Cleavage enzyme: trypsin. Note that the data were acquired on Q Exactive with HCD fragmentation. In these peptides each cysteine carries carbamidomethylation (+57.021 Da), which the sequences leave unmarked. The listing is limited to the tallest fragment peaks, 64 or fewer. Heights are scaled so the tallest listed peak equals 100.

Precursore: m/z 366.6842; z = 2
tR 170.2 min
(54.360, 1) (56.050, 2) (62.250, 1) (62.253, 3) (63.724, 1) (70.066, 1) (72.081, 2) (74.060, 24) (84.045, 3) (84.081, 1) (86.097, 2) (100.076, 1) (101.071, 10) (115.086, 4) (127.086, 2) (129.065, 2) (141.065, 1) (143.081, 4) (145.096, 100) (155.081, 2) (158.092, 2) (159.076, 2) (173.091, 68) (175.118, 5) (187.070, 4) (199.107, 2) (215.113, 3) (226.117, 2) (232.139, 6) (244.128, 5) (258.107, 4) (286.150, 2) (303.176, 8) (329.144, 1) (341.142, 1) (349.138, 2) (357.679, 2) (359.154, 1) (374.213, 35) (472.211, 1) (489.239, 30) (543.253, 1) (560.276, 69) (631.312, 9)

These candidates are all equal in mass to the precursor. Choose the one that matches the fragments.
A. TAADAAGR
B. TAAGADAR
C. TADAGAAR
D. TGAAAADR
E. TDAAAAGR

Answer A: TAADAAGR.

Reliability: secure
Peak assignments: y1 +R (175.118); y2 +G (232.139); y3 +A (303.176); y4 +A (374.213); y5 +D (489.239); y6 +A (560.276); y7 +A (631.312); b2 +TA (173.091); b3 +A (244.128); b4 +D (359.154); y1-17 (158.092); y2-17 (215.113); y3-17 (286.150); y5-17 (472.211); y6-17 (543.253); b2-18 (155.081); b3-18 (226.117); b4-18 (341.142); a1 (74.060); a2 (145.096); prec-18^2+ (357.679); int. AG-28 (101.071); int. AA-28 (115.086); int. AG (129.065); int. AA (143.081); int. AD-28 (159.076); int. AD (187.070); int. AAD (258.107); int. AADA (329.144)